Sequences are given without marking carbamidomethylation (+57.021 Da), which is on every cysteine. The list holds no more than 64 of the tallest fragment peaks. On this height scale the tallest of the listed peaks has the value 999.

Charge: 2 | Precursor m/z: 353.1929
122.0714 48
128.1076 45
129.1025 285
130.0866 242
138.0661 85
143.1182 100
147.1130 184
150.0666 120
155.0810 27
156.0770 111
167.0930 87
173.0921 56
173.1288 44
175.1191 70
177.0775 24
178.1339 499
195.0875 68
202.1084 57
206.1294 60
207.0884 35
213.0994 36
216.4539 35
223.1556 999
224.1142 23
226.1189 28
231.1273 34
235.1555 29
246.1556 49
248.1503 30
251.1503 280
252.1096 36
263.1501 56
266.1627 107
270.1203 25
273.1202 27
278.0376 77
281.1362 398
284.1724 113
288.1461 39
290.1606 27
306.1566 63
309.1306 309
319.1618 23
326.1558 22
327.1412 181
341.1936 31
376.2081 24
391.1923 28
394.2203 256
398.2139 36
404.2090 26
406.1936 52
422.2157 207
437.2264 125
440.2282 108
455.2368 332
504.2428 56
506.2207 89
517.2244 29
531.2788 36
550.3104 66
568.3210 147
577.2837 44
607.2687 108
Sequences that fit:
1. HIGGGHK (confidence 99%)
PTMs: none | Calculated mass: 704.3718 Da | Precursor mass error: -0.8 ppm | Intensity explained: 51% | Backbone bonds with an ion: 6 of 6 | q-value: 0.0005 | Protein match: Large ribosomal subunit protein uL2 (rplB, B4F1I7) | Protein positions: 53-59 | Precursor neutral mass: 704.371 Da | Order not shown by the fragments: none
Peak assignments: {"129.1025": "y1-H2O", "130.0866": "y1-NH3", "147.1130": "y1", "223.1556": "a2", "251.1503": "b2", "252.1096": "int. GGH", "266.1627": "y2-H2O", "284.1724": "y2", "290.1606": "b3-H2O", "309.1306": "int. GGGH", "341.1936": "y3", "394.2203": "a5", "398.2139": "y4", "404.2090": "b5-H2O", "422.2157": "b5", "455.2368": "y5", "568.3210": "y6"}

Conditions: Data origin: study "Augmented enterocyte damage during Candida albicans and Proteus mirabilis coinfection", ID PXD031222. The study's record names Candida albicans and Proteus mirabilis HI4320. Sample conditions: strain: HI4320; medium: KBM cell culture medium; treatment: none (unconditioned medium); time: 5 h. The sample was digested using trypsin. Note that the instrument was Q Exactive HF.